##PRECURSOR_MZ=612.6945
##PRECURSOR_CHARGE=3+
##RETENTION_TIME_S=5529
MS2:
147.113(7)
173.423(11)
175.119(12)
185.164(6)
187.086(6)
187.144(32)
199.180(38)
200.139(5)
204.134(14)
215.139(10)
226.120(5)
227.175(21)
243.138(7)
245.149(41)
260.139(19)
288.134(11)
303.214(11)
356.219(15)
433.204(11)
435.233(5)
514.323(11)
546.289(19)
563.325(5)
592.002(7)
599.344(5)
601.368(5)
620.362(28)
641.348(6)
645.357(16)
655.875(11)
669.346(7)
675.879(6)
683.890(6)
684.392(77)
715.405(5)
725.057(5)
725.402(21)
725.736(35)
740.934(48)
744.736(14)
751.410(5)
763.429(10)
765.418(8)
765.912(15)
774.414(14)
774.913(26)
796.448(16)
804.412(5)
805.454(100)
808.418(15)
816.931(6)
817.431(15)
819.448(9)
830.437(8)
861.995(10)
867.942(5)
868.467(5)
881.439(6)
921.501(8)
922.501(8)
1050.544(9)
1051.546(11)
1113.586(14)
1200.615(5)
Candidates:
1. LLELGAPDIIVRNEKR: very high, 99%
Mods: none
Formula: C81H142N24O24
Calculated mass: 1835.0629 Da
Intensity explained: 43%
Matched peaks:
| m/z | ion |
|---|---|
| 175.119 | y1 |
| 199.180 | a2 |
| 226.120 | GAP internal |
| 227.175 | b2 |
| 303.214 | y2 |
| 356.219 | b3 |
| 514.323 | y8²⁺ |
| 563.325 | y9-NH3²⁺ |
| 620.362 | y10²⁺ |
| 655.875 | y11²⁺ |
| 675.879 | y12-NH3²⁺ |
| 684.392 | y12²⁺ |
| 740.934 | y13²⁺ |
| 796.448 | y14-H2O²⁺ |
| 805.454 | y14²⁺ |
| 861.995 | y15²⁺ |
Another precursor seems to contribute: TWPLHSPSVDNVEVVR, charge 3, m/z 612.32; its peaks: b2 288.134, y5 601.368, y6 715.405, y7 830.437, y10 1113.586, y11 1200.615

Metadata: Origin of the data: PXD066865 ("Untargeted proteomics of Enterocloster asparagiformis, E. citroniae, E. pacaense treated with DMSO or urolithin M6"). Sample conditions: material: cell lysate; treatment: vehicle (DMSO); time: 4 h. The proteins had been digested by trypsin. The peptides were measured on Orbitrap Fusion.